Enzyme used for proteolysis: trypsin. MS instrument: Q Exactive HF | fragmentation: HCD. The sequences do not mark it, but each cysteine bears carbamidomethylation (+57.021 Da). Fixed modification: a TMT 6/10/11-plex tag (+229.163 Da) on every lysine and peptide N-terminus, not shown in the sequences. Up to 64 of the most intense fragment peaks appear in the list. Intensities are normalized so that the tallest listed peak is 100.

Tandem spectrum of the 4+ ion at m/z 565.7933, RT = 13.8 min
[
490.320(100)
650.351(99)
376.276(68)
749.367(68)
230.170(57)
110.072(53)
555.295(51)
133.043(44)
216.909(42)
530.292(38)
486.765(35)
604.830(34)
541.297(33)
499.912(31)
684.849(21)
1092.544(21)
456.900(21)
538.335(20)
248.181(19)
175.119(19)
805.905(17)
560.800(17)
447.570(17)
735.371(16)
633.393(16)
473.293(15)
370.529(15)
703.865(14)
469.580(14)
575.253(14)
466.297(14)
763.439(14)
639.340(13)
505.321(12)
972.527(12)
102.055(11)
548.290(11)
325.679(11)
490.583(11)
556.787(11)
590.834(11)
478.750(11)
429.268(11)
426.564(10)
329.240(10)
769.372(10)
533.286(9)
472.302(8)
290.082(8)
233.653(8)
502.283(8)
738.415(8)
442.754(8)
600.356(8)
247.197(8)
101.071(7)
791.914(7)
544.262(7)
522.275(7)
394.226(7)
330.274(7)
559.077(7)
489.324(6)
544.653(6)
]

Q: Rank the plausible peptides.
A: VHSQGPHHVCELCNK 99%

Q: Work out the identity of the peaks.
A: 101.071 is imm(Q), 102.055 is imm(E), 110.072 is imm(H), 133.043 is imm(C(cam)), 230.170 is cleaved tag, 233.653 is b2++, 290.082 is int CE, 325.679 is y3++, 329.240 is b1, 370.529 is b8+++, 376.276 is y1, 456.900 is b10+++, 466.297 is b2, 473.293 is y2-NH3, 486.765 is b7++, 490.320 is y2, 499.912 is b11+++, 555.295 is b8++, 604.830 is b9++, 650.351 is y3, 684.849 is b10++, 738.415 is b5, 749.367 is b11++, 763.439 is y4, 805.905 is b12++, 972.527 is b7, 1092.544 is b8-NH3

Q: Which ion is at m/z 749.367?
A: m/z: 749.367 | Ion: b11++ | Description: the first 11 residues (VHSQGPHHVCE), charge 2+